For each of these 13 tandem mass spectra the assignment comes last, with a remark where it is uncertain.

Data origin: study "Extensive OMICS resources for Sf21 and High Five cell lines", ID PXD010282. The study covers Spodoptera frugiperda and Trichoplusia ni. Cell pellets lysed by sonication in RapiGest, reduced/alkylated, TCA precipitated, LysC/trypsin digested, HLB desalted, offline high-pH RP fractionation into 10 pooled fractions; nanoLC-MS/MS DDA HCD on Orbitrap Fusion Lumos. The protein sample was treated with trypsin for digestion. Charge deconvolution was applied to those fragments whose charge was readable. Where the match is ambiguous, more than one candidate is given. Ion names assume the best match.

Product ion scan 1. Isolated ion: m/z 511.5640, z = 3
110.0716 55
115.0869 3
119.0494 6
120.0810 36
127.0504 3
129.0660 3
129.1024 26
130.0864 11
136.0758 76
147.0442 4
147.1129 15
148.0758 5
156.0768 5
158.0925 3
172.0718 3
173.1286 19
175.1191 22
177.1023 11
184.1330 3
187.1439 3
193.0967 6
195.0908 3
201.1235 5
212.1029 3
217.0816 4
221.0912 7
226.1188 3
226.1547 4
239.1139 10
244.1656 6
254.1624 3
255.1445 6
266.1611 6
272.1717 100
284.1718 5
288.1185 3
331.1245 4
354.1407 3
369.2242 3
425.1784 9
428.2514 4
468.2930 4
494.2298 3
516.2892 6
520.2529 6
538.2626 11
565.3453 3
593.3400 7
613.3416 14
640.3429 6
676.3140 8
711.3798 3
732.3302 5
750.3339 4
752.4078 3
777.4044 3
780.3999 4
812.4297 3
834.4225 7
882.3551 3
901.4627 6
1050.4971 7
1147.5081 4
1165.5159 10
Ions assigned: 147.1129 y1, 284.1718 y2, 640.3429 y5, 777.4044 y6, 834.4225 y7, 1050.4971 y9, 1165.5159 y10, 221.0912 b2, 129.1024 y1-H2O, 130.0864 y1-NH3, 266.1611 y2-H2O, 1147.5081 y10-H2O, 193.0967 a2, 217.0816 int SE, 110.0716 immonium H, 120.0810 immonium F, 136.0758 immonium Y
Call: YGFN(+0.98)SEGHEQVHK - 95%

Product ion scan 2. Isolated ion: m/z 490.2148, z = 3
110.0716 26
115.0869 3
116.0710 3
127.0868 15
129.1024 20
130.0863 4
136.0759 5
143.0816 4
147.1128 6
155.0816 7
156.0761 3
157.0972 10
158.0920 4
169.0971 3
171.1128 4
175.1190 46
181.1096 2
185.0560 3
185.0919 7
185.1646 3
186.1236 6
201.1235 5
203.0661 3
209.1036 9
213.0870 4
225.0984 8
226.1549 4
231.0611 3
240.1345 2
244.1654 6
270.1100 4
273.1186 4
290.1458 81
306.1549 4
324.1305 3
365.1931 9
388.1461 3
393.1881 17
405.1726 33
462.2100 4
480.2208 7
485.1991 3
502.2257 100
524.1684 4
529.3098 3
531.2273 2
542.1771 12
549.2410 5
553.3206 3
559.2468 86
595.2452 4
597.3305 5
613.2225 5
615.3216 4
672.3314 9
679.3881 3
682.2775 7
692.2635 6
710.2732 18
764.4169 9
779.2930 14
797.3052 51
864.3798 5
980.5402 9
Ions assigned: 175.1190 y1, 290.1458 y2, 405.1726 y3, 502.2257 y4, 559.2468 y5, 672.3314 y6, 185.0919 b2, 393.1881 b4, 480.2208 b5, 682.2775 b7, 797.3052 b8, 158.0920 y1-NH3, 273.1186 y2-NH3, 388.1461 y3-NH3, 485.1991 y4-NH3, 462.2100 b5-H2O, 549.2410 b6-H2O, 779.2930 b8-H2O, 157.0972 a2, 365.1931 a4, 127.0868 int GP-CO, 155.0816 int GP, 169.0971 int PA, 171.1128 int LG, 181.1096 int AH-CO, 185.0560 int SN(+0.98)-H2O, 203.0661 int SN(+0.98), 209.1036 int AH, 213.0870 int PD, 225.0984 int HS, 231.0611 int N(+0.98)D, 270.1100 int GPD, 306.1549 int PAH, 595.2452 int PAHSSN(+0.98), 110.0716 immonium H
Call: SPAHSSN(+0.98)DLGPDDR - 99%

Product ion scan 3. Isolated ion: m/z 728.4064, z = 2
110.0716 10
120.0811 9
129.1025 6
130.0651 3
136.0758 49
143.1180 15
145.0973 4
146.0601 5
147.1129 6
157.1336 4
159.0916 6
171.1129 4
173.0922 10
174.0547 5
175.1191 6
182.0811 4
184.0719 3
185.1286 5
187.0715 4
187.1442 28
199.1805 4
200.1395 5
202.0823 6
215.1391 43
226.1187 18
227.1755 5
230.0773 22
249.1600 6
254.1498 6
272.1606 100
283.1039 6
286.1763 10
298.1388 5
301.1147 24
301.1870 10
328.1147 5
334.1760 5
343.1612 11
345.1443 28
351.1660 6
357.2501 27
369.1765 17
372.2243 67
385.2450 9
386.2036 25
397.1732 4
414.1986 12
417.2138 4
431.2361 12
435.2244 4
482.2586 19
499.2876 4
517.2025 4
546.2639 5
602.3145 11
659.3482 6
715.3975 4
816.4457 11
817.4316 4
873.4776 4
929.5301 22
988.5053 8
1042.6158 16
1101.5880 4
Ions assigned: 147.1129 y1, 372.2243 y3, 602.3145 y5, 715.3975 y6, 816.4457 y7, 929.5301 y8, 1042.6158 y9, 187.0715 b2, 301.1147 b3, 414.1986 b4, 129.1025 y1-H2O, 283.1039 b3-H2O, 397.1732 b4-NH3, 386.2036 a4, 343.1612 int N(+0.98)NI
Call: AN(+0.98)NIIITITEPQK - 98%

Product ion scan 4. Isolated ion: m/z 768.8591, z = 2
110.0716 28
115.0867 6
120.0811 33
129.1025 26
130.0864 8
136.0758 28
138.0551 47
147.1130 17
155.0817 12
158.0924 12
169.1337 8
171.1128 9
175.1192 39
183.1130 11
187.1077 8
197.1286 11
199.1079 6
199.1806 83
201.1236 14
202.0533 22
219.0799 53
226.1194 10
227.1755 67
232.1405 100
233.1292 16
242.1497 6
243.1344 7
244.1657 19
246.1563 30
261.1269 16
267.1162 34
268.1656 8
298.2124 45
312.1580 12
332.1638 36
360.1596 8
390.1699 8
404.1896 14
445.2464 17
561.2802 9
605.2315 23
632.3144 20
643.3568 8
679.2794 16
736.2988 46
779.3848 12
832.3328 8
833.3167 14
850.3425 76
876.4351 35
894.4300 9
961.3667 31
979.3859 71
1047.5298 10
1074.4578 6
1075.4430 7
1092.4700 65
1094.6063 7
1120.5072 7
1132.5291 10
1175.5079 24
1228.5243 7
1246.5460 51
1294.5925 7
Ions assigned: 175.1192 y1, 232.1405 y2, 404.1896 y4, 679.2794 y6, 736.2988 y7, 850.3425 y8, 979.3859 y9, 1092.4700 y10, 227.1755 b2, 298.2124 b3, 445.2464 b4, 158.0924 y1-NH3, 605.2315 y5-NH3, 832.3328 y8-H2O, 833.3167 y8-NH3, 961.3667 y9-H2O, 1074.4578 y10-H2O, 1075.4430 y10-NH3, 1175.5079 y11-CH4SO, 1246.5460 y12-CH4SO, 199.1806 a2, 219.0799 int AM(+15.99), 243.1344 int LE, 261.1269 int M(+15.99)L, 332.1638 int LAM(+15.99), 390.1699 int M(+15.99)LE
Call: LLAM(+15.99)LENGGW(+31.99)GDGR - 90%

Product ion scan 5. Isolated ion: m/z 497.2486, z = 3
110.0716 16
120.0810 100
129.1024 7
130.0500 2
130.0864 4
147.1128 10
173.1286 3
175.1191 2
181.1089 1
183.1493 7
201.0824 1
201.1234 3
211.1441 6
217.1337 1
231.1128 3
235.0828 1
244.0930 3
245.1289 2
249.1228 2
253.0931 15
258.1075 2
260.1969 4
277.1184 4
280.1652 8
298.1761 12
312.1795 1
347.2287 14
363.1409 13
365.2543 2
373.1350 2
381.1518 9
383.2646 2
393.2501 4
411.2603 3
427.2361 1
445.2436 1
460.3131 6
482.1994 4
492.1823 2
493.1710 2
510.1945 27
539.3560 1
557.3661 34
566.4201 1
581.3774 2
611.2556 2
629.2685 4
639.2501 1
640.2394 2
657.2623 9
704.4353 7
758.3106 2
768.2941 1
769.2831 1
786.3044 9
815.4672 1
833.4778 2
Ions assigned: 147.1128 y1, 260.1969 y2, 347.2287 y3, 460.3131 y4, 557.3661 y5, 704.4353 y6, 833.4778 y7, 253.0931 b2, 381.1518 b3, 510.1945 b4, 657.2623 b5, 786.3044 b6, 129.1024 y1-H2O, 130.0864 y1-NH3, 539.3560 y5-H2O, 815.4672 y7-H2O, 235.0828 b2-H2O, 363.1409 b3-H2O, 492.1823 b4-H2O, 493.1710 b4-NH3, 639.2501 b5-H2O, 640.2394 b5-NH3, 768.2941 b6-H2O, 769.2831 b6-NH3, 482.1994 a4, 629.2685 a5, 758.3106 a6, 173.1286 int LS-CO, 183.1493 int PL-CO, 201.1234 int LS, 211.1441 int PL, 217.1337 int FP-CO, 244.0930 int N(+0.98)Q, 245.1289 int FP, 249.1228 int EF-CO, 258.1075 int QE, 277.1184 int EF, 280.1652 int PLS-H2O, 298.1761 int PLS, 373.1350 int N(+0.98)QE, 411.2603 int PLSL, 445.2436 int FPLS, 110.0716 immonium H, 120.0810 immonium F
Call: HN(+0.98)QEFEFPLSLK - 98%

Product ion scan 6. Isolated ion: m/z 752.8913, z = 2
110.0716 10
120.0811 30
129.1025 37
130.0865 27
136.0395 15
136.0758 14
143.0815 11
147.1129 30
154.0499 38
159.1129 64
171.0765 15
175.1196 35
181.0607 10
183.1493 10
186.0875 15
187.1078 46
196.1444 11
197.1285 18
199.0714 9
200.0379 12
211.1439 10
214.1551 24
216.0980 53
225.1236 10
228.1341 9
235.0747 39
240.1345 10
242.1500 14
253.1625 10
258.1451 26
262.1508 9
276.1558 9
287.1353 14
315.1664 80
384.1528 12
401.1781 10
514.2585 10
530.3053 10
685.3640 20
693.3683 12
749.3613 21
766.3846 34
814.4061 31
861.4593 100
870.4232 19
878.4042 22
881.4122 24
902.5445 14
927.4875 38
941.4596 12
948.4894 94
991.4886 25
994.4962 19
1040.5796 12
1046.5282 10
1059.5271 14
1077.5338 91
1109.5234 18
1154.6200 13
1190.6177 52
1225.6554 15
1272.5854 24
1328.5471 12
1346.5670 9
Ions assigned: 175.1196 y1, 530.3053 y5, 693.3683 y6, 861.4593 y8, 948.4894 y9, 1077.5338 y10, 1190.6177 y11, 187.1078 b2, 315.1664 b3, 1059.5271 y10-H2O, 159.1129 a2, 242.1500 int AGL, 136.0758 immonium Y
Call: SVQIESPAYNAGLR - 99%
Peptide ends: one end was not made by the enzyme

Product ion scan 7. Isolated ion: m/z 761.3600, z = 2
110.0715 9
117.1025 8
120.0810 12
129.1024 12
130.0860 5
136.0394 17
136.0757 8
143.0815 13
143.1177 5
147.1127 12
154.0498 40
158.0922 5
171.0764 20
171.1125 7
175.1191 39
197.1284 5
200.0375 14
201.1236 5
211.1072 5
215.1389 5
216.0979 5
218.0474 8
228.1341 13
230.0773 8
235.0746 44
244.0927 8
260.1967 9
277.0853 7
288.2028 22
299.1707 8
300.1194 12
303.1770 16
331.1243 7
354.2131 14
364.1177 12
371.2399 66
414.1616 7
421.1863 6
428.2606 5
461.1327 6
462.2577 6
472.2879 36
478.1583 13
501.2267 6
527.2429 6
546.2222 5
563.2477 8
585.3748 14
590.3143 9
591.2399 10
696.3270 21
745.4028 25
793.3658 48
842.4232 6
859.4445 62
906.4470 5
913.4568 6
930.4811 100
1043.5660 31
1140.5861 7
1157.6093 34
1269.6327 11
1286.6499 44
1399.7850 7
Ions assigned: 175.1191 y1, 371.2399 y3, 472.2879 y4, 585.3748 y5, 745.4028 y6, 859.4445 y7, 930.4811 y8, 1043.5660 y9, 1157.6093 y10, 1286.6499 y11, 235.0746 b2, 364.1177 b3, 478.1583 b4, 591.2399 b5, 158.0922 y1-NH3, 354.2131 y3-NH3, 842.4232 y7-NH3, 913.4568 y8-NH3, 1140.5861 y10-NH3, 1269.6327 y11-NH3, 171.0764 b2-CH4SO, 300.1194 b3-CH4SO, 414.1616 b4-CH4SO, 461.1327 b4-NH3, 527.2429 b5-CH4SO, 563.2477 a5, 197.1284 int PV, 215.1389 int IT, 216.0979 int EN-CO, 228.1341 int NL, 244.0927 int EN, 277.0853 int M(+15.99)E, 299.1707 int NLA
Call: SM(+15.99)ENLANC(+57.02)ITPVR with an M+1 precursor - 90%

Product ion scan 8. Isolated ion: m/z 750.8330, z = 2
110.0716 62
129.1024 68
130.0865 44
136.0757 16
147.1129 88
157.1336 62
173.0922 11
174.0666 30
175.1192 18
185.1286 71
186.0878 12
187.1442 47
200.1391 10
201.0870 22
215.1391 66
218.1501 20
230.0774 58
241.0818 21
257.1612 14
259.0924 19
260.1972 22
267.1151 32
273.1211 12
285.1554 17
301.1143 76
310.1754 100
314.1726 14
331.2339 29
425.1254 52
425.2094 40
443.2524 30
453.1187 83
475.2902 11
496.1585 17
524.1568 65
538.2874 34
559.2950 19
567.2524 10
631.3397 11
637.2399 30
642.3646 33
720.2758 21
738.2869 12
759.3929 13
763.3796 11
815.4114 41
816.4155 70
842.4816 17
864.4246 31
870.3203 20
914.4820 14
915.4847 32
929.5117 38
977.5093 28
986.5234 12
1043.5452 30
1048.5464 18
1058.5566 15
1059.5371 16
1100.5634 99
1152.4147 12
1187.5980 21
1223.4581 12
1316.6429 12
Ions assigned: 147.1129 y1, 260.1972 y2, 331.2339 y3, 475.2902 y5, 763.3796 y7, 864.4246 y8, 977.5093 y9, 1048.5464 y10, 453.1187 b4, 524.1568 b5, 637.2399 b6, 738.2869 b7, 129.1024 y1-H2O, 130.0865 y1-NH3, 720.2758 b7-H2O, 1152.4147 b11-H2O, 1223.4581 b12-H2O, 425.1254 a4, 496.1585 a5, 273.1211 int QGS, 110.0716 immonium H
Call: C(+39.99)GDHALTC(+57.02)QGSALK - 70%; or another sequence or form - 30%

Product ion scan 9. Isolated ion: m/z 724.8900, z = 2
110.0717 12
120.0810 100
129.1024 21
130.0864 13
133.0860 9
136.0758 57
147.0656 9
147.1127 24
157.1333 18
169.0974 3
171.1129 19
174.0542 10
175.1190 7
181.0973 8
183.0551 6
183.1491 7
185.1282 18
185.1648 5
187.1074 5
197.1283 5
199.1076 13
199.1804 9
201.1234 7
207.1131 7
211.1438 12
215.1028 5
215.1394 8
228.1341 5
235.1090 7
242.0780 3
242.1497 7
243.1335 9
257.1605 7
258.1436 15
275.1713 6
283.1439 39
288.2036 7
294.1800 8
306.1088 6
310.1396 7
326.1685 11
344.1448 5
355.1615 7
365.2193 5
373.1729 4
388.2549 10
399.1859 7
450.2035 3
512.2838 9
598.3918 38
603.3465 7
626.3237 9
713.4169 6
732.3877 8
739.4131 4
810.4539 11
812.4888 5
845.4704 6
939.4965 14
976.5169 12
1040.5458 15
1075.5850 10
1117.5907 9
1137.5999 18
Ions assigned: 147.1127 y1, 275.1713 y2, 388.2549 y3, 598.3918 y5, 713.4169 y6, 812.4888 y7, 1117.5907 y9, 185.1282 b2, 129.1024 y1-H2O, 130.0864 y1-NH3, 257.1605 y2-H2O, 258.1436 y2-NH3, 157.1333 a2, 326.1685 int DPL, 120.0810 immonium F
Call: LAFSW(+31.99)VDPLLQK - 85%; or another sequence or form - 15%

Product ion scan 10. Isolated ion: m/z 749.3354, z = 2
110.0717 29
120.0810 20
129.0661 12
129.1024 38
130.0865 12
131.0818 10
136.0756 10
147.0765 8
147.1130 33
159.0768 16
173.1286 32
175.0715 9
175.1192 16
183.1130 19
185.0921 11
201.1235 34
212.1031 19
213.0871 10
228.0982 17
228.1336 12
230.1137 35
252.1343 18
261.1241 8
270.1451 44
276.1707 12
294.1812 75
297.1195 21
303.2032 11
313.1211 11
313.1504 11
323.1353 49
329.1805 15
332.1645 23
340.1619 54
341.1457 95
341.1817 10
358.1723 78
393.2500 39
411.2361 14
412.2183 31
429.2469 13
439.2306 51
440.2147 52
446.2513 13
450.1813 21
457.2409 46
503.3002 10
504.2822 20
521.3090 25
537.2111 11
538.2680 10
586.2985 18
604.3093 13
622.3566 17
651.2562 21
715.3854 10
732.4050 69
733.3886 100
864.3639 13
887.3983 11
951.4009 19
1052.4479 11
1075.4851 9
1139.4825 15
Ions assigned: 313.1211 y2, 450.1813 y3, 537.2111 y4, 651.2562 y5, 864.3639 y7, 951.4009 y8, 1052.4479 y9, 1139.4825 y10, 201.1235 b2, 887.3983 y8-CH4SO, 1075.4851 y10-CH4SO, 183.1130 b2-H2O, 270.1451 b3-H2O, 341.1817 b4-H2O, 173.1286 a2, 110.0717 immonium H, 120.0810 immonium F
Call: LSSASTSNVNSHFM(+15.99) - 95%; or LSSASTSNVNSH(+15.99)FM - 5%
These differ only in where the modification sits.
Peptide ends: one end was not made by the enzyme

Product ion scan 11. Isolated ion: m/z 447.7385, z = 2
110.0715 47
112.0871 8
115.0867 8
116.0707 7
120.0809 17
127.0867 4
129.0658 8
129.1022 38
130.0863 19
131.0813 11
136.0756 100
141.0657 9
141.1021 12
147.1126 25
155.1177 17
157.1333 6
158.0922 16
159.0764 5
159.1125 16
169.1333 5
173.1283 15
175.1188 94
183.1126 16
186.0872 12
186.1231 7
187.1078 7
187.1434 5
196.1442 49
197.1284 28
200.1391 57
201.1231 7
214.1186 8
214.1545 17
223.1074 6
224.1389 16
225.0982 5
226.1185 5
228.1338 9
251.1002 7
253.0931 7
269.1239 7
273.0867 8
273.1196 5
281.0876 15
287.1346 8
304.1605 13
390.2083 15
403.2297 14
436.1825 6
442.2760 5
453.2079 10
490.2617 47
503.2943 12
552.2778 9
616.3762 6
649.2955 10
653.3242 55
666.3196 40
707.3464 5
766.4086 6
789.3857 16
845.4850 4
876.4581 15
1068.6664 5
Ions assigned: 175.1188 y1, 304.1605 y2, 403.2297 y3, 490.2617 y4, 653.3242 y5, 766.4086 y6, 158.0922 y1-NH3, 287.1346 y2-NH3, 224.1389 b2-H2O, 214.1545 a2, 112.0871 immonium R-NH3, 136.0756 immonium Y
Call: QLYSVER - 99%
Peptide ends: one end was not made by the enzyme

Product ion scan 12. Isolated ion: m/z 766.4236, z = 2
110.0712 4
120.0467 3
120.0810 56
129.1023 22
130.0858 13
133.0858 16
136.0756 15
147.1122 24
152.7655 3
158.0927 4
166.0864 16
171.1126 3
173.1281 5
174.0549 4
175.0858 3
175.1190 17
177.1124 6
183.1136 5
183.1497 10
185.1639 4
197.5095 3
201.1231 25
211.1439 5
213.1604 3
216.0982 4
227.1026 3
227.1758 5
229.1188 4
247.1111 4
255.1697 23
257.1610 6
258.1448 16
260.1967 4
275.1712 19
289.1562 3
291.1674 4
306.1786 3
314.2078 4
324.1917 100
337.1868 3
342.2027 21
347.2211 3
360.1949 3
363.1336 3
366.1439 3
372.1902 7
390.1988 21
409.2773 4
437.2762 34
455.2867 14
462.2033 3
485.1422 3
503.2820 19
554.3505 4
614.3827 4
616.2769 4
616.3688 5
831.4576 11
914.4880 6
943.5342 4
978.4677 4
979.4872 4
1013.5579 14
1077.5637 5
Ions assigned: 147.1122 y1, 275.1712 y2, 390.1988 y3, 503.2820 y4, 616.3688 y5, 831.4576 y7, 1077.5637 y9, 255.1697 b2, 342.2027 b3, 455.2867 b4, 554.3505 b5, 129.1023 y1-H2O, 130.0858 y1-NH3, 257.1610 y2-H2O, 258.1448 y2-NH3, 372.1902 y3-H2O, 1013.5579 y9-CH4SO, 324.1917 b3-H2O, 437.2762 b4-H2O, 227.1758 a2, 314.2078 a3, 173.1281 int LS-CO, 183.1136 int LS-H2O, 185.1639 int LV-CO, 201.1231 int LS, 213.1604 int LV, 216.0982 int SQ, 229.1188 int LD, 247.1111 int VM(+15.99), 360.1949 int LVM(+15.99), 363.1336 int M(+15.99)SQ, 462.2033 int VM(+15.99)SQ
Call: (+27.99)-LLSLVM(+15.99)SQILDQK - 85%; or another sequence or form - 15%

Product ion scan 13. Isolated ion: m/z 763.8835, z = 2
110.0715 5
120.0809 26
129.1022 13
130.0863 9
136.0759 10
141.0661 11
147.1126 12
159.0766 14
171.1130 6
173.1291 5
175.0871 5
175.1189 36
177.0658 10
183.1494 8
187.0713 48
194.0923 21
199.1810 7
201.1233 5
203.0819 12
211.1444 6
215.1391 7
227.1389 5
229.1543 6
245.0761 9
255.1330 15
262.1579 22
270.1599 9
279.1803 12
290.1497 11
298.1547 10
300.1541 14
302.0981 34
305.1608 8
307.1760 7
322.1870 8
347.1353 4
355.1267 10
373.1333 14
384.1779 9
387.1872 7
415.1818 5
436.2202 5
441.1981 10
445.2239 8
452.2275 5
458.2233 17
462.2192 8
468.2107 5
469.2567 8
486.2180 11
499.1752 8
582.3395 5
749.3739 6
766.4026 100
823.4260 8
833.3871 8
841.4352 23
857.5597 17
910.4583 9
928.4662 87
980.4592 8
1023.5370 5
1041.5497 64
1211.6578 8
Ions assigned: 175.1189 y1, 322.1870 y2, 469.2567 y3, 582.3395 y4, 841.4352 y6, 928.4662 y7, 1041.5497 y8, 1211.6578 y10, 187.0713 b2, 373.1333 b4, 486.2180 b5, 305.1608 y2-NH3, 452.2275 y3-NH3, 910.4583 y7-H2O, 1023.5370 y8-H2O, 355.1267 b4-H2O, 468.2107 b5-H2O, 159.0766 a2, 458.2233 a5, 171.1130 int GL, 173.1291 int IS-CO, 201.1233 int IS, 245.0761 int DE, 300.1541 int EGL, 302.0981 int DEG, 347.1353 int SGW(+15.99), 415.1818 int DEGL, 120.0809 immonium F
Call: ADEGLISGW(+15.99)LFFR - 75%; or another sequence or form - 25%